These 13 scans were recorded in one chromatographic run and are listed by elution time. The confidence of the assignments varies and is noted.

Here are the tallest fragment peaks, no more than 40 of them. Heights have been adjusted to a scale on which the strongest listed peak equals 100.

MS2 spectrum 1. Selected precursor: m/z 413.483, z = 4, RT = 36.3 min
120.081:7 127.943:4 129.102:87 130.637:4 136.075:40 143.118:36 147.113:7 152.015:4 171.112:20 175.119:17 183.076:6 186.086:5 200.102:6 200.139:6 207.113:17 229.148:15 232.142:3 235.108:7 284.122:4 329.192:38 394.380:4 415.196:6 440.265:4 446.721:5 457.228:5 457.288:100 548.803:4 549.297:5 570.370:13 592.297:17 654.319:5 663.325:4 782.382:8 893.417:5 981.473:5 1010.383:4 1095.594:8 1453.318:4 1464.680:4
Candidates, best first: {"VAQGAKPGEGGQLPGRK with an M+1 precursor": "90%"}
PTMs: none
Matched intensity: 54%
Observed mass: 1649.903 Da (M+1 peak)
Order not shown by the fragments: V1-A2, Q3-K6, P7-Q12, P14-R16
Interpreted peaks: 129.10 = y1-H2O, 143.12 = a2, 147.11 = y1, 171.11 = b2, 229.15 = y4^2, 284.12 = internal PGE, 440.27 = y4-NH3, 457.29 = y4, 570.37 = y5, 1095.59 = y11

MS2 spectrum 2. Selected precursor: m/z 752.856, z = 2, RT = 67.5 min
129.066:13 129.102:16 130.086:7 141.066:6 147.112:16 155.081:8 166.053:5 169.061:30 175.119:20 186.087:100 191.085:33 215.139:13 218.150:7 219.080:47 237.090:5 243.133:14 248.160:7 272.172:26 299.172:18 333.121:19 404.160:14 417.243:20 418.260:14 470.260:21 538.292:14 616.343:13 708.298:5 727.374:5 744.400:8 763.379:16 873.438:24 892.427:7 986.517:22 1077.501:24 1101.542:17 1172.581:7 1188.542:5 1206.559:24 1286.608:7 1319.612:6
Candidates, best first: unknown
Observed mass: 1503.697 Da

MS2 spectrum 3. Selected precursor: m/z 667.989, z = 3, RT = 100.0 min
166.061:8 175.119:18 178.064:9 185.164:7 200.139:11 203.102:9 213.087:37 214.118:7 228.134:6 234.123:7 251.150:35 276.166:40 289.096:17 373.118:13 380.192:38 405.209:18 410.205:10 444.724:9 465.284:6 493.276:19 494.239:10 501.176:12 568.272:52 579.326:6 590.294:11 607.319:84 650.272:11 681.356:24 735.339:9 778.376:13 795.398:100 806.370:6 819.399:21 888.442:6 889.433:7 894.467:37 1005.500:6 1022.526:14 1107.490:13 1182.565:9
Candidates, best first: {"IHEINPDC[Carbamidomethyl]QVNLYETR with an M+1 precursor": "99%"}
PTMs: carbamidomethylation on C8
Matched intensity: 89%
Observed mass: 2000.945 Da (M+1 peak)
Order not shown by the fragments: I1-H2, P6-D7
Interpreted peaks: 175.12 = y1, 200.14 = internal IN-CO, 213.09 = internal PD, 214.12 = internal VN, 228.13 = internal IN, 251.15 = b2, 276.17 = y2, 289.10 = internal C[Carbamidomethyl]Q, 373.12 = internal PDC[Carbamidomethyl], 380.19 = b3, 405.21 = y3, 410.21 = b7^2, 465.28 = a4, 493.28 = b4, 494.24 = internal HEIN, 501.18 = internal PDC[Carbamidomethyl]Q, 568.27 = y4, 579.33 = a5, 590.29 = b5-NH3, 607.32 = b5, 681.36 = y5, 778.38 = y6-NH3, 795.40 = y6, 819.40 = b7, 894.47 = y7, 1005.50 = y8-NH3, 1022.53 = y8, 1107.49 = b9, 1182.57 = y9

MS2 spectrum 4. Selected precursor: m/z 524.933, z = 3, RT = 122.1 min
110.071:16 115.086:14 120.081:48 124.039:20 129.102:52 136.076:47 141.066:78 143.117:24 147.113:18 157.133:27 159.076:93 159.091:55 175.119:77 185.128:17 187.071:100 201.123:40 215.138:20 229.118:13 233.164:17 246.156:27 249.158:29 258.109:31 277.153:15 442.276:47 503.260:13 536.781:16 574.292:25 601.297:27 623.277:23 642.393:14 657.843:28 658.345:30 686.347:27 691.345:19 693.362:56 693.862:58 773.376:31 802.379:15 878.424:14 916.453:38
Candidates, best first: {"GEALERPPVWMMR with an M+1 precursor": "99%"}
PTMs: none
Matched intensity: 51%
Observed mass: 1571.777 Da (M+1 peak)
Order not shown by the fragments: G1-E2, P7-V9, W10-M12
Interpreted peaks: 157.13 = internal AL-CO, 159.08 = a2, 159.09 = imm(W), 175.12 = y1, 185.13 = internal AL, 187.07 = b2, 258.11 = b3, 536.78 = y8^2, 601.30 = y9^2, 623.28 = y4, 657.84 = y10^2, 658.35 = y10^2 M+1, 693.36 = y11^2, 693.86 = y11^2 M+1, 802.38 = y6-NH3, 916.45 = y7

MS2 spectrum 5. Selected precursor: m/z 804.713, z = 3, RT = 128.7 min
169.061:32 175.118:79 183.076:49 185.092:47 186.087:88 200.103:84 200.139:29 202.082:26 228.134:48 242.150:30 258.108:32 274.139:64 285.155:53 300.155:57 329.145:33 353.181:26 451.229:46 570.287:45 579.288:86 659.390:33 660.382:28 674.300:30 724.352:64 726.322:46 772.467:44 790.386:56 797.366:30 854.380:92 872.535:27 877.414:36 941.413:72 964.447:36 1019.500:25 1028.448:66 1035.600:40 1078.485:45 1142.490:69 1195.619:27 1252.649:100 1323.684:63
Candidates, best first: {"AQEQLQNSLGSLNSSGAM[Oxidation]GAFER with an M+1 precursor": "90%", "AQEQLQN[Deamidated]SLGSLNSSGAM[Oxidation]GAFER": "5%"}
PTMs: oxidation on M18
Matched intensity: 57%
Observed mass: 2411.117 Da (M+1 peak)
Order not shown by the fragments: A1-Q2, Q4-L5, Q6-L12, G19-A20, F21-E22
Interpreted peaks for the leading candidate: 175.12 = y1, 183.08 = b2-NH3, 200.10 = b2, 200.14 = internal LN-CO, 202.08 = internal NS, 228.13 = internal LN, 242.15 = internal QL, 258.11 = internal QE, 329.15 = b3, 451.23 = y3, 570.29 = b5, 579.29 = y5, 726.32 = y6, 790.39 = y8-CH4SO, 797.37 = y7, 854.38 = y8, 877.41 = y9-CH4SO, 941.41 = y9, 964.45 = y10-CH4SO, 1028.45 = y10, 1078.49 = y11-CH4SO, 1142.49 = y11

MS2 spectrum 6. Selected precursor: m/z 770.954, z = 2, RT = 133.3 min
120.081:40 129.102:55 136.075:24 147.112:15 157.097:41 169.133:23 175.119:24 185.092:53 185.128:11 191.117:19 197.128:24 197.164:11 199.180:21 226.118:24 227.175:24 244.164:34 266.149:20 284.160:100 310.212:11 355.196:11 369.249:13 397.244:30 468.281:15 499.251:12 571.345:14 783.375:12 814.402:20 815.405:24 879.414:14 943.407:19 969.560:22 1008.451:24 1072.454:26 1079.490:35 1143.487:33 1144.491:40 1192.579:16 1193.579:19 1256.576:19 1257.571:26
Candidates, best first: {"KILTDPLSIDVTPK with an M+1 precursor": "60%", "another sequence or form": "40%"}
Observed mass: 1539.893 Da (M+1 peak)
Interpreted peaks: 129.10 = y1-H2O, 147.11 = y1, 244.16 = y2, 571.35 = b5, 969.56 = y9

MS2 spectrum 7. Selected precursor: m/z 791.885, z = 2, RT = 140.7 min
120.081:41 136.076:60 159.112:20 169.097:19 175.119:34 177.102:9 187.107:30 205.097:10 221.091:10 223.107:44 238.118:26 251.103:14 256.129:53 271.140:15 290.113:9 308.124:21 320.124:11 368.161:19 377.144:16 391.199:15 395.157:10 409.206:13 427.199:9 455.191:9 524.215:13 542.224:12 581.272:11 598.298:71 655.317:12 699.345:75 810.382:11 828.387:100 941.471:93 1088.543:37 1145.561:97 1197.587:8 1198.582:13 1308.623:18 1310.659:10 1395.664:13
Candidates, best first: {"VSSYGFIETPYYR with an M+1 precursor": "99%"}
PTMs: none
Matched intensity: 84%
Observed mass: 1581.755 Da (M+1 peak)
Order not shown by the fragments: V1-S2, P10-Y12
Interpreted peaks: 120.08 = imm(F), 136.08 = imm(Y), 159.11 = a2, 169.10 = b2-H2O, 175.12 = y1, 177.10 = internal GF-CO, 187.11 = b2, 205.10 = internal GF, 221.09 = internal YG, 223.11 = internal SY-CO, 251.10 = internal SY, 256.13 = b3-H2O, 290.11 = internal SYG-H2O, 308.12 = internal SYG, 368.16 = internal YGF, 395.16 = internal SSYG, 455.19 = internal SYGF, 581.27 = y4-NH3, 598.30 = y4, 699.35 = y5, 810.38 = y6-H2O, 828.39 = y6, 941.47 = y7, 1088.54 = y8, 1145.56 = y9, 1308.62 = y10, 1395.66 = y11

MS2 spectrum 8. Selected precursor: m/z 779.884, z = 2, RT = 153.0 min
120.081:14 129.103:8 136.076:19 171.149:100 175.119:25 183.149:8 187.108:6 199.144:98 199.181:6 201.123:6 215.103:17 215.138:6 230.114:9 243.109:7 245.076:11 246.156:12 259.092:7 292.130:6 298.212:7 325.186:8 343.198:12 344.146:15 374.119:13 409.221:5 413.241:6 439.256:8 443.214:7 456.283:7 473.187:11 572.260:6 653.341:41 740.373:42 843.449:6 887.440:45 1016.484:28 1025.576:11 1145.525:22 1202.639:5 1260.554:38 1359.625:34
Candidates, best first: {"VVVDEEFSPFYAR with an M+1 precursor": "99%"}
PTMs: none
Matched intensity: 84%
Observed mass: 1557.753 Da (M+1 peak)
Order not shown by the fragments: P9-F10
Interpreted peaks: 120.08 = imm(F), 136.08 = imm(Y), 171.15 = a2, 175.12 = y1, 187.11 = internal VD-CO, 199.14 = b2, 215.10 = internal VD, 245.08 = internal DE, 246.16 = y2, 259.09 = internal EE, 298.21 = b3, 344.15 = internal VDE, 374.12 = internal DEE, 409.22 = y3, 413.24 = b4, 443.21 = internal VVDE, 473.19 = internal VDEE, 653.34 = y5, 740.37 = y6, 887.44 = y7, 1016.48 = y8, 1145.53 = y9, 1260.55 = y10, 1359.63 = y11

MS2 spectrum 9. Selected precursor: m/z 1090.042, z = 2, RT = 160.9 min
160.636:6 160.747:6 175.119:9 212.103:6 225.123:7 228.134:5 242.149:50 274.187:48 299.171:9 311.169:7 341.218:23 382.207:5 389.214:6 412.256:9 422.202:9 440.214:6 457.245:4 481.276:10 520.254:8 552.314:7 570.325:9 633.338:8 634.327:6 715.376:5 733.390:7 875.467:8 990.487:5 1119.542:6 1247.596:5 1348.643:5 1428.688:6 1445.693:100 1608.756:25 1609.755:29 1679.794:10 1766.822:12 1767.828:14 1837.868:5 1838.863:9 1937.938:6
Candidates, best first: {"IQVASAYPTQEDEIIMDVR with an M+1 precursor": "99%"}
PTMs: none
Matched intensity: 87%
Observed mass: 2178.069 Da (M+1 peak)
Order not shown by the fragments: I1-Q2, E13-I14
Interpreted peaks: 175.12 = y1, 225.12 = b2-NH3, 228.13 = internal QV, 242.15 = b2, 274.19 = y2, 299.17 = internal QVA, 341.22 = b3, 389.21 = y3, 412.26 = b4, 481.28 = b5-H2O, 520.25 = y4, 552.31 = b6-H2O, 570.33 = b6, 633.34 = y5, 715.38 = b7-H2O, 733.39 = b7, 875.47 = y7, 990.49 = y8, 1119.54 = y9, 1247.60 = y10, 1348.64 = y11, 1445.69 = y12, 1608.76 = y13, 1609.76 = y13 M+1, 1679.79 = y14, 1766.82 = y15, 1767.83 = y15 M+1, 1837.87 = y16, 1838.86 = y16 M+1

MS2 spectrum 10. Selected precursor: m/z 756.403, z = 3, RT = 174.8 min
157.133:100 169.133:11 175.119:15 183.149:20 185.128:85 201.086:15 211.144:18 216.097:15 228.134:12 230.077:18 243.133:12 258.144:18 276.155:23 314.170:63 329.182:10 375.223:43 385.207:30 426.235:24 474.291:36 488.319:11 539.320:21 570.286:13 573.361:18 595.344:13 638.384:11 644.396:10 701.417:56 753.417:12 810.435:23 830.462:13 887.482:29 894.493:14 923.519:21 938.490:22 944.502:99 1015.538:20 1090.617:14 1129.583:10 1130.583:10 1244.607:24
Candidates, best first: {"ALEAPLSQIVDNAGGEGAVVVEK with an M+1 precursor": "99%"}
PTMs: none
Matched intensity: 89%
Observed mass: 2266.187 Da (M+1 peak)
Order not shown by the fragments: A1-L2, P5-L6, S7-Q8, E22-K23
Interpreted peaks: 157.13 = a2, 183.15 = internal PL-CO, 185.13 = b2, 201.09 = internal EA, 211.14 = internal PL, 216.10 = internal SQ, 228.13 = internal GAV, 230.08 = internal DN, 243.13 = internal LE, 258.14 = y2-H2O, 276.16 = y2, 314.17 = b3, 329.18 = internal LSQ, 375.22 = y3, 385.21 = b4, 426.24 = internal PLSQ, 474.29 = y4, 539.32 = internal PLSQI, 573.36 = y5, 595.34 = b6, 638.38 = internal PLSQIV, 644.40 = y6, 701.42 = y7, 810.44 = b8, 830.46 = y8, 887.48 = y9, 923.52 = b9, 944.50 = y10, 1015.54 = y11, 1129.58 = y12, 1130.58 = y12 M+1, 1244.61 = y13

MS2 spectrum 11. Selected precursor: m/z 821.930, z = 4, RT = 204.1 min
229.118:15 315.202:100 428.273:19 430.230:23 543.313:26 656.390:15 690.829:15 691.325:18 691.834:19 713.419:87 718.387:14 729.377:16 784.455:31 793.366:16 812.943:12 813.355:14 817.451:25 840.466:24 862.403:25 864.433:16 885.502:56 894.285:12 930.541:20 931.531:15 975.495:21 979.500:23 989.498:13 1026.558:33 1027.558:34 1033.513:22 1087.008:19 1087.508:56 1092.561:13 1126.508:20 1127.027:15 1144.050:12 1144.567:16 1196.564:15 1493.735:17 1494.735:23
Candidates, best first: {"VRESEFNIGYN[Deamidated]AISGKYEDLIVAGIIDPAK with an M+2 precursor": "75%", "VRESEFNIGYNAISGKYEDLIVAGIIDPAK with an M+3 precursor": "10%"}
Observed mass: 3283.691 Da (M+2 peak)
Interpreted peaks for the leading candidate: 229.12 = internal DL, 315.20 = y3, 430.23 = y4, 543.31 = y5, 656.39 = y6, 691.33 = b12^2, 713.42 = y7, 784.46 = y8, 862.40 = b7, 975.50 = b8, 1087.51 = b19^2, 1144.05 = b20^2, 1494.74 = b13

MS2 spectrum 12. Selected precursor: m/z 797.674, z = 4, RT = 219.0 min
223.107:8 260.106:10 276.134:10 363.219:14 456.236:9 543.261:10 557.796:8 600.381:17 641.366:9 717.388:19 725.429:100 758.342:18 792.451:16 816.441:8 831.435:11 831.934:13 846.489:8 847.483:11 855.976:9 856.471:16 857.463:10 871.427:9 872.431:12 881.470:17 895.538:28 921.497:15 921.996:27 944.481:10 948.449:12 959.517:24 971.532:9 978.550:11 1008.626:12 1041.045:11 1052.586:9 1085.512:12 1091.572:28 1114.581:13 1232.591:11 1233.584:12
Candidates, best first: {"LKVDGGASQNDFLMQFQADLLGIPVERPK with an M+1 precursor": "85%", "another sequence or form": "15%"}
PTMs: none
Matched intensity: 46%
Observed mass: 3186.667 Da (M+1 peak)
Order not shown by the fragments: L1-A7, S8-D11, Q15-L20, G22-I23, P24-K29
Interpreted peaks: 363.22 = y6^2, 543.26 = b11^2, 641.37 = b7, 725.43 = y6, 847.48 = y15-NH3^2, 855.98 = y15^2, 856.47 = y15^2 M+1, 895.54 = y8, 921.50 = y16^2, 922.00 = y16^2 M+1, 1008.63 = y9, 1085.51 = b11, 1232.59 = b12, 1233.58 = b12 M+1

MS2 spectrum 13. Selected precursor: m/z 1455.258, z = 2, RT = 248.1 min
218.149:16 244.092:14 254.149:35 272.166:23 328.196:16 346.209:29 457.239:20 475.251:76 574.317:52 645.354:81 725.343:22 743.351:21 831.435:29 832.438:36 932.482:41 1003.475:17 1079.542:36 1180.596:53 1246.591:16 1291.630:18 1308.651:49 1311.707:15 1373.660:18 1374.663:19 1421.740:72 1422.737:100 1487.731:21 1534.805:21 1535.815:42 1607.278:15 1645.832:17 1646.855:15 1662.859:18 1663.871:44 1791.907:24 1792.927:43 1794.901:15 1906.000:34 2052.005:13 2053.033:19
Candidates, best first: {"LSALQDDLM[Oxidation]LEQ[Deamidated]ILQTFTWAVEKAK with an M+1 precursor": "55%", "LSALQDDLM[Oxidation]LEQILQ[Deamidated]TFTWAVEKAK with an M+1 precursor": "25%", "another sequence or form": "20%"}
Observed mass: 2908.501 Da (M+1 peak)
Interpreted peaks for the leading candidate: 218.15 = y2, 254.15 = b3-H2O, 272.17 = b3, 725.34 = b7-H2O, 743.35 = b7, 1003.48 = b9, 1374.66 = b12, 1487.73 = b13, 1646.86 = y14-NH3, 1792.93 = y15, 1906.00 = y16, 2053.03 = y17

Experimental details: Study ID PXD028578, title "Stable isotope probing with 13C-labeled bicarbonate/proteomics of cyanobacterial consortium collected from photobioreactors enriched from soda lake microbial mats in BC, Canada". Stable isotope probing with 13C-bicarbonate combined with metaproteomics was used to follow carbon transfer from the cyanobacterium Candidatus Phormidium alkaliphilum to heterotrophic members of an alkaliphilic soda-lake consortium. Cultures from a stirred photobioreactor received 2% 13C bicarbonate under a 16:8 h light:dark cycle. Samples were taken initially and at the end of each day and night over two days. Proteins were subjected to digestion with trypsin. Tandem mass spectra were obtained on Q Exactive by means of HCD fragmentation.